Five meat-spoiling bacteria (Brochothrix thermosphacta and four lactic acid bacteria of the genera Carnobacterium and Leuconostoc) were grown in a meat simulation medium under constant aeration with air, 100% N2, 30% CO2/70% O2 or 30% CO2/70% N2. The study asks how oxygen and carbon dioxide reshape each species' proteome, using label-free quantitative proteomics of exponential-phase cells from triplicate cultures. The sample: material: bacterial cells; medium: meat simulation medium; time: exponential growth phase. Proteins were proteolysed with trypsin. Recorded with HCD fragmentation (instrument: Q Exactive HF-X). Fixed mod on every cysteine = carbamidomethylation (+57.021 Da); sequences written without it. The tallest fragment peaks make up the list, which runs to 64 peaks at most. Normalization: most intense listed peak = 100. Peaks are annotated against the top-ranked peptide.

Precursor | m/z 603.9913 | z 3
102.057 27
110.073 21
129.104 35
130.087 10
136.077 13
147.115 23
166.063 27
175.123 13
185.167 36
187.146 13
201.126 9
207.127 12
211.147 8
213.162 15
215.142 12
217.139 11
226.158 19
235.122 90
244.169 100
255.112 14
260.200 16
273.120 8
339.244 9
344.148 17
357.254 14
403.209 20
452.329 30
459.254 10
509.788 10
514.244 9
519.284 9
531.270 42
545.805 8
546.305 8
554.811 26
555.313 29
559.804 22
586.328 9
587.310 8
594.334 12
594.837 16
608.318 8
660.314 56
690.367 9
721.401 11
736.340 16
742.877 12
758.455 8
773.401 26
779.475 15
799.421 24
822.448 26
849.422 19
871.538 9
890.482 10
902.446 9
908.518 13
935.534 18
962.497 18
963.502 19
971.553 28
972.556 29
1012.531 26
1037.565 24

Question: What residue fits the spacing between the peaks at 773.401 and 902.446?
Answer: The gap equals 129.045 and corresponds to glutamate (E), which has a residue mass of 129.043.

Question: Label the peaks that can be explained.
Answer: y_1 +R at 175.123 | y_3 +NN at 403.209 | y_4 +Q at 531.270 | y_5 +E at 660.314 | y_6 +L at 773.401 | y_7 +E at 902.446 | b_2 +KP at 226.158 | b_3 +I at 339.244 | b_4 +I at 452.329 | b_7 +PTE at 779.475 | b_8 +E at 908.518 | b_9 +E at 1037.565 | b_9^2 at 519.284 | y_4-NH3 at 514.244 | immonium E at 102.057

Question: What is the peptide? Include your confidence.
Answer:
  KPIIPTEEELEQNNR (99%)

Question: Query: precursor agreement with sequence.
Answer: That is an error of +13.9 ppm, since the calculated m/z is 603.9829.

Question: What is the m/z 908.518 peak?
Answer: mz=908.518; ion=b_8; description=the first 8 residues (KPIIPTEE), charge 1+